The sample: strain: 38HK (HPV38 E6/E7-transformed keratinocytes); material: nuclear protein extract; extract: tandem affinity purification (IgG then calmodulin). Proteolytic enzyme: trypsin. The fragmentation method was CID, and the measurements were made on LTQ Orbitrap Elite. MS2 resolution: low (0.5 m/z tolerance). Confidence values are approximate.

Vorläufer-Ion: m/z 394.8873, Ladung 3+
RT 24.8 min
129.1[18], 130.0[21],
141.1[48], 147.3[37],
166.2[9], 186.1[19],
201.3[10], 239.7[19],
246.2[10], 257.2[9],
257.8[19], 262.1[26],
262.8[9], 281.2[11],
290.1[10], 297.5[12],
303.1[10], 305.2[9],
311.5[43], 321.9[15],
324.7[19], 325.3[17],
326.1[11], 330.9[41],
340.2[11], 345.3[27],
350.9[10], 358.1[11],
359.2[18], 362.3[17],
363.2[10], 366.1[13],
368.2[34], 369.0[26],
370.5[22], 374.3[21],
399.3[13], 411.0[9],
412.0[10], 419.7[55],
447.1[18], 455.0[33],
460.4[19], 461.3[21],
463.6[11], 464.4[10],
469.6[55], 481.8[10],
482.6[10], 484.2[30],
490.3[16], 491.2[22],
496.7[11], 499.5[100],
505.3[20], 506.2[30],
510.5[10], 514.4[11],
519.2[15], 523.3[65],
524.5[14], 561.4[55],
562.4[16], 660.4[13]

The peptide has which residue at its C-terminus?
Lysine, i.e. K.

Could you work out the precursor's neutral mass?
From (m/z − 1.00728) × 3 we get 1181.640 Da.

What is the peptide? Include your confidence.
[Carbamidomethyl]-KAEHVTDVVK [0.85] or something unlisted [0.15]

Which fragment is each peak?
499.5: y9(2+), 523.3: b4, 561.4: y5, 469.6: b8(2+), 419.7: b7(2+), 311.5: b5(2+), 330.9: y6(2+), 147.3: y1, 368.2: b3-H2O, 345.3: y3, 262.1: b4(2+), 505.3: b4-H2O, 460.4: y4, 186.1: b1, 129.1: y1-H2O or b2(2+), 362.3: b6(2+), 562.4: y5 13C, 524.5: b4 13C, 399.3: y7(2+), 660.4: y6, 281.2: y5(2+), 246.2: y2, 257.2: b2